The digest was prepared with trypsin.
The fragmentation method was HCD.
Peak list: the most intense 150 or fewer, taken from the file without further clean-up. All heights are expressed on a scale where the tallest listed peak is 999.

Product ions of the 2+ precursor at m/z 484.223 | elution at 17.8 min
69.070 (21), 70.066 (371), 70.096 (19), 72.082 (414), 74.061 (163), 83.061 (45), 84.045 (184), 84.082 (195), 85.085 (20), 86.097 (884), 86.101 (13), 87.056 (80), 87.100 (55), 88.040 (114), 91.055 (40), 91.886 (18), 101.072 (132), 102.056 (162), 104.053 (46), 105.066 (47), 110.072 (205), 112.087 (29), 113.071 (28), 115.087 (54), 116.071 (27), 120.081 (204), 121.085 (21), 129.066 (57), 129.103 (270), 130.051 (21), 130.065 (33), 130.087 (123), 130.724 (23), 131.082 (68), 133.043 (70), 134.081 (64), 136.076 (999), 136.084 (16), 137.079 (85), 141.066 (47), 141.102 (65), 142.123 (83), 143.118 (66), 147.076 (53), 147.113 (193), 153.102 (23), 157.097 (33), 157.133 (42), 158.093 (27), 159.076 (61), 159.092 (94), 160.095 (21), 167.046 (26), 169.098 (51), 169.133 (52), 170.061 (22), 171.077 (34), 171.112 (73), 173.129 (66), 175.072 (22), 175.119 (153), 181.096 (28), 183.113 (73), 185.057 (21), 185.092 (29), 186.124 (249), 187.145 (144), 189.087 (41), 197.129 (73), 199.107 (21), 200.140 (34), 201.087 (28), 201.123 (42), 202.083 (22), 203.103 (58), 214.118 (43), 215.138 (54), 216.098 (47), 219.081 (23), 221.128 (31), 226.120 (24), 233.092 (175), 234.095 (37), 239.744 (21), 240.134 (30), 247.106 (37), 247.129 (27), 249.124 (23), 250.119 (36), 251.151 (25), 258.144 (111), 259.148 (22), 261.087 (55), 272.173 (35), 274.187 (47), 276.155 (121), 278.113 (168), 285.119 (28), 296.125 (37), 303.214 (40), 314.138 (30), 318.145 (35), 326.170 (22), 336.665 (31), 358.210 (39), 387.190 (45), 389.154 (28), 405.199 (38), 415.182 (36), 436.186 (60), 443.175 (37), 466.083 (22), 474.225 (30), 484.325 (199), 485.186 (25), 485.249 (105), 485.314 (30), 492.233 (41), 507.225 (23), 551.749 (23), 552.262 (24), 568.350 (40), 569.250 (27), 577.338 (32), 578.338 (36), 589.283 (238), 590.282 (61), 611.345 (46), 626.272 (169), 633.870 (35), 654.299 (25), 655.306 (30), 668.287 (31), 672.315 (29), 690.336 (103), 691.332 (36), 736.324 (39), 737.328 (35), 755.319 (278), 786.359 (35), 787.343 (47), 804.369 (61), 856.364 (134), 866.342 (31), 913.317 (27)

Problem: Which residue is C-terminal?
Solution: Lysine, written K.

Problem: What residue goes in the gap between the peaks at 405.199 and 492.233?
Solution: The distance between the peaks is 87.034, which fits the residue mass of serine (S), 87.032.

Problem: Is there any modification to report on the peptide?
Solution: No modification to report.

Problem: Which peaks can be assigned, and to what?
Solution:
147.11,y1
276.16,y2
405.20,y3
492.23,y4
589.28,y5
690.34,y6
804.37,y7
278.11,b2
129.10,y1-H2O
130.09,y1-NH3
258.14,y2-H2O
387.19,y3-H2O
474.23,y4-H2O
672.32,y6-H2O
336.67,y6-H2O²⁺
786.36,y7-H2O
787.34,y7-NH3
261.09,b2-NH3
250.12,a2
415.18,internal TPSE
443.18,internal PSEE
70.07,imm P
74.06,imm T
84.05,imm E-H2O
84.08,imm K-NH3
87.06,imm N
102.06,imm E
136.08,imm Y
85.09,imm K-NH3 13C
137.08,imm Y 13C
259.15,y2-H2O 13C
590.28,y5 13C

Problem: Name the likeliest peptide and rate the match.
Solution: YNTPSEEK, high, 99%

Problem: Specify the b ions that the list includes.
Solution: b2.

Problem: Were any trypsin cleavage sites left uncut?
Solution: No, none.